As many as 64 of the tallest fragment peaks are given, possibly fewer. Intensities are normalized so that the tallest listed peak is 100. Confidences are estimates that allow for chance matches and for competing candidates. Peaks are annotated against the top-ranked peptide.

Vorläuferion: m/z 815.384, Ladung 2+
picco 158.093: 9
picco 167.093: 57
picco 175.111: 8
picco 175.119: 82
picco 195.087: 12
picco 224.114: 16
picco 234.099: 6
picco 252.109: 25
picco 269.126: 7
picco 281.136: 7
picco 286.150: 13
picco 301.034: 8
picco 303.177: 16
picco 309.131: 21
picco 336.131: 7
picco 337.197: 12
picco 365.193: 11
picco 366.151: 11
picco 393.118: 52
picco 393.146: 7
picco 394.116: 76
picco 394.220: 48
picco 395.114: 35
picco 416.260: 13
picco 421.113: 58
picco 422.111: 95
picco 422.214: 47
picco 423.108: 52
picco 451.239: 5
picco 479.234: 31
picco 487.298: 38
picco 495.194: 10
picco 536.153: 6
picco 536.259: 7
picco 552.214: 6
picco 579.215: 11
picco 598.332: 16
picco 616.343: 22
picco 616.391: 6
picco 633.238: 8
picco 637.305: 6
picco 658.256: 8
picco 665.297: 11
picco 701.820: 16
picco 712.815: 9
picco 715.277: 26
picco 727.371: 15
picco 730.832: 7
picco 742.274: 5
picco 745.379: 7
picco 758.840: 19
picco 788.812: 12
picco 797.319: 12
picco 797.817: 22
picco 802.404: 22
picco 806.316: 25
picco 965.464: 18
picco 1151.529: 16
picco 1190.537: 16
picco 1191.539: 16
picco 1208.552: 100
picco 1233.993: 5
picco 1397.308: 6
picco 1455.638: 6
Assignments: 175.12 y1; 303.18 y2; 416.26 y3; 487.30 y4; 616.34 y5; 745.38 y6; 802.40 y7; 965.46 y8; 1151.53 y10; 1208.55 y11; 701.82 y12^2+; 758.84 y14^2+; 422.21 b4; 479.23 b5; 536.26 b6; 665.30 b7; 1455.64 b14; 158.09 y1-NH3; 286.15 y2-NH3; 598.33 y5-H2O; 727.37 y6-H2O; 1190.54 y11-H2O; 394.22 a4; 451.24 a5; 637.31 a7; 224.11 int GH[+57.0215]-CO; 252.11 int GH[+57.0215]; 309.13 int GGH[+57.0215]; 366.15 int GGH[+57.0215]G; 1191.54 y11-H2O M+1
Leading candidate: IGGH[+57.0215]GGEYGEEALQR [likely]; alternatively [+57.0215]-IGGHGGEYGEEALQR [unlikely]
Too few site-determining ions to place the modification firmly.

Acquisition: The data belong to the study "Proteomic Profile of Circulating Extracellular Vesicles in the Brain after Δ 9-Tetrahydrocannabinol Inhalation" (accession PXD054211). The specimen is from Rattus norvegicus. Conditions of this sample: strain: Wistar; material: cerebrospinal fluid extracellular vesicles; extract: size-exclusion EV isolation, RIPA lysis, tryptic digest. Protease used: trypsin. Measured on Q Exactive HF-X.